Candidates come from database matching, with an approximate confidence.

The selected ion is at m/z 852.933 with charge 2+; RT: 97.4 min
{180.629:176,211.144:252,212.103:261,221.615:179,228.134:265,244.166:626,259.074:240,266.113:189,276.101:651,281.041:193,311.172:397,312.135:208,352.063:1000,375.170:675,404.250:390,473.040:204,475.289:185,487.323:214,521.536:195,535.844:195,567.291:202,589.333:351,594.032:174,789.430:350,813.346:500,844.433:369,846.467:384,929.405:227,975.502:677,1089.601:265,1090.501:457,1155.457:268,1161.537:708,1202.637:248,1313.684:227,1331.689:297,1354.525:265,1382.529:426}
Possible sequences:
* M(ox)QVQNIEGSLNASGLK - 0.99
Modifications: oxidation on M1 | Intensity explained: 34% | Cleavages seen: 8 of 15 | Species: Chlorobaculum tepidum | Neutral mass: 1703.851 Da | Stretches of unproven order: M1-Q2, N5-I6, G8-L10, S13-K16
Ions assigned:
975.502  y10
375.170  b3
276.101  b2
311.172  b3-CH4SO
404.250  y4
846.467  y9
589.333  y6
212.103  b2-CH4SO
1202.637  y12
259.074  b2-NH3
475.289  y5

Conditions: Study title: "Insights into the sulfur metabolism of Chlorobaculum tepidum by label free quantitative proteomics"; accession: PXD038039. Sample: Chlorobaculum tepidum TLS. Proteins were digested with trypsin. Peptides were fragmented with HCD.